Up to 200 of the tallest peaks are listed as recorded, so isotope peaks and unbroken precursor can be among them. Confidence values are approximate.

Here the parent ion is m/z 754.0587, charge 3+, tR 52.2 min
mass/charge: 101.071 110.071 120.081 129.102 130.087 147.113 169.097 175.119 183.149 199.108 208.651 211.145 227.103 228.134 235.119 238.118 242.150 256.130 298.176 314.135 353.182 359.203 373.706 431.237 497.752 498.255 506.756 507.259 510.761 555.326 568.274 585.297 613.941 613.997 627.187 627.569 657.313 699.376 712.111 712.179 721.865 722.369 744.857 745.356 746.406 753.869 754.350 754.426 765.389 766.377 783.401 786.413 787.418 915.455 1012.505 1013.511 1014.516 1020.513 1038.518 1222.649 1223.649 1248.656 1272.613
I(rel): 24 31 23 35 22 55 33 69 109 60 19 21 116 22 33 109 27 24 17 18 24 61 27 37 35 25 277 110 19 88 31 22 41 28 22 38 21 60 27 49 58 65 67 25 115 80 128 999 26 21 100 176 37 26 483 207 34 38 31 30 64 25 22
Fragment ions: a1 at 101.07 | internal-PA at 169.10 | y1 at 175.12 | internal-PI-CO at 183.15 | internal-PT at 199.11 | internal-PI at 211.15 | internal-PE at 227.10 | internal-PAS-H2O at 238.12 | b2 at 242.15 | internal-PAS at 256.13 | internal-SPI at 298.18 | internal-PES at 314.14 | b3-NH3 at 353.18 | y3 at 359.20 | y10-H2O++ at 497.75 | y10-H2O++ 13C at 498.26 | y10++ at 506.76 | y10++ 13C at 507.26 | y5 at 555.33 | b5-NH3 at 568.27 | b5 at 585.30 | y7 at 699.38 | b7-H2O at 765.39 | b7-NH3 at 766.38 | b7 at 783.40 | y8 at 786.41 | y8 13C at 787.42 | y9 at 915.46 | y10 at 1012.51 | y10 13C at 1013.51 | y10 13C2 at 1014.52 | b10-H2O at 1020.51 | b10 at 1038.52 | y12 at 1222.65 | b12 at 1248.66
Best hit: QLQQSPTPASPIPESGSPVPSR [very strong]
Molecular formula: C97H158N28O34
Theoretical neutral mass: 2259.1495 Da
Explained intensity: 54%
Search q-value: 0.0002
Stretches of unproven order: Q1-L2, Q3-S5, P6-T7, P8-S10, P11-I12, G16-S17, P18-V19, P20-S21

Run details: Material from Mus musculus was analysed. Sample conditions: strain: mHippoE-2; material: hippocampal cell line lysate; extract: RNA pulldown, streptavidin-agarose, biotin elution. The protease here was trypsin. Instrument for these spectra: Q Exactive HF.